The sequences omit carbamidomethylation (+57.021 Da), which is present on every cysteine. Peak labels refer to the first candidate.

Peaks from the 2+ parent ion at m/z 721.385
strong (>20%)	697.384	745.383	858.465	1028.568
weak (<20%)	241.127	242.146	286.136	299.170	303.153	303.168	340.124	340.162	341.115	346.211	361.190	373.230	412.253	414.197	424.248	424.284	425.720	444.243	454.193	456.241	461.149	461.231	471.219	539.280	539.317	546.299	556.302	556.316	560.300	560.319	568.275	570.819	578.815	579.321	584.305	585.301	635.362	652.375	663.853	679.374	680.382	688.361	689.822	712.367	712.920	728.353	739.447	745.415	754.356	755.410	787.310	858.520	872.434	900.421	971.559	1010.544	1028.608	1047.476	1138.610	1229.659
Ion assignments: 286.136: b3, 299.170: IQG internal, 346.211: y3, 412.253: IQGL internal, 414.197: b4, 454.193: b5-NH3, 461.231: y4, 471.219: b5, 560.300: y5, 578.815: y11^2+, 579.321: y11^2+ M+1, 584.305: b6, 635.362: y12^2+, 679.374: b7-H2O, 688.361: y6, 697.384: b7, 712.367: precursor-H2O^2+, 728.353: y7-NH3, 745.383: y7, 858.465: y8, 971.559: y9, 1010.544: y10-H2O, 1028.568: y10, 1138.610: y11-H2O
Best hit: GDIQGLLGQVDAQK - 0.99
Modifications: none; Elemental formula: C61H104N18O22; Calculated monoisotopic mass: 1440.7573 Da; From protein: Magnesium transporter MgtE intracellular domain-containing protein (CCNA_02138, A0A0H3C9Y2); Location: 139-152; Taxon: Caulobacter vibrioides; Measured neutral mass: 1440.755 Da

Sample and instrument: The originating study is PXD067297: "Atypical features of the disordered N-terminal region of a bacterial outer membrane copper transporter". Organism: Caulobacter vibrioides NA1000. Recorded for this sample: strain: NA1000; medium: PYE. The digest was prepared with trypsin. Mass spectrometer used: timsTOF Pro.